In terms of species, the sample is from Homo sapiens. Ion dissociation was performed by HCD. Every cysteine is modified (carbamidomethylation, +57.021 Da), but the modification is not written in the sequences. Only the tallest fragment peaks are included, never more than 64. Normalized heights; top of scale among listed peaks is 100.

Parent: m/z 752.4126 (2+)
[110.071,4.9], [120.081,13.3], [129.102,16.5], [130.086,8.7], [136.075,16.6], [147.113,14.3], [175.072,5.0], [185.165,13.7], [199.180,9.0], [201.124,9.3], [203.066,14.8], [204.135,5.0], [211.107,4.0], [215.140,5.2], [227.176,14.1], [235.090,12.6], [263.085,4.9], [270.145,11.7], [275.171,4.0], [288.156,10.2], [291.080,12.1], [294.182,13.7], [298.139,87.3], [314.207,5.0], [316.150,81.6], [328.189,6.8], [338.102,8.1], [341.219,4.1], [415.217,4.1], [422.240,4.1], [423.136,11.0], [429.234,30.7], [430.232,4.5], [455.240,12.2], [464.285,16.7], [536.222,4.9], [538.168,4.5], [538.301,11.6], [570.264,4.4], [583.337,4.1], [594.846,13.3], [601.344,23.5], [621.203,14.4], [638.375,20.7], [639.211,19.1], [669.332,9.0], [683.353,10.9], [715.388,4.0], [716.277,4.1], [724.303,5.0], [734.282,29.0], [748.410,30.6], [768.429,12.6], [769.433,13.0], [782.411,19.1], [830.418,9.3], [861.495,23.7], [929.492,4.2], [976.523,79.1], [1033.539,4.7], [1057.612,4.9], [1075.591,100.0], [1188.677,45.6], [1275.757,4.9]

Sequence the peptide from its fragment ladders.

Precursor: m/z 752.4126; charge: 2+; neutral mass: 1502.811 Da.

Start at 19.018 (water plus a proton) and follow the y series from the C-terminus:
y1 147.113: +128.095 = K
y2 294.182: +147.069 = F
y4 464.285: +170.103 = tentatively A + V, or G + L/I, order unknown
y5 601.344: +137.059 = H
y6 748.410: +147.066 = F
y7 861.495: +113.085 = L/I
y8 976.523: +115.028 = D
y9 1075.591: +99.068 = V
y10 1188.677: +113.086 = L/I
Intact peptide (MH+) less the final y ion: 315.14 = tentatively E + W, order unknown

b fragments, read from the N-terminus, starting with one proton (1.007):
b2 203.066: +202.059 = tentatively A + M, or D + S, order unknown
b3 316.150: +113.084 = L/I
b4 429.234: +113.084 = L/I

Reading, N- to C-terminus: [gap 202.059]LLVDLFH[gap 170.103]FK (unresolved stretches are given as masses). Each L may be isoleucine.

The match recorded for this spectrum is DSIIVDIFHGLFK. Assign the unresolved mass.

- DS: calculated 202.059, observed 202.059
- GL: calculated 170.106, observed 170.103
The whole peptide comes to 1502.813 Da, against 1502.811 measured.

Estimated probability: 0.99
Identified fragments:
| m/z | ion |
|---|---|
| 147.113 | y1 |
| 294.182 | y2 |
| 464.285 | y4 |
| 601.344 | y5 |
| 748.410 | y6 |
| 861.495 | y7 |
| 976.523 | y8 |
| 1075.591 | y9 |
| 538.301 | y9^2 |
| 1188.677 | y10 |
| 594.846 | y10^2 |
| 203.066 | b2 |
| 316.150 | b3 |
| 429.234 | b4 |
| 129.102 | y1-H2O |
| 130.086 | y1-NH3 |
| 298.139 | b3-H2O |
| 175.072 | a2 |
| 288.156 | a3 |
| 199.180 | int(II-CO) |
| 201.124 | int(SI) |
| 227.176 | int(II) |
| 314.207 | int(SII) |
| 328.189 | int(IVD) |
| 455.240 | int(IFHG) |
| 110.071 | H immonium |
| 120.081 | F immonium |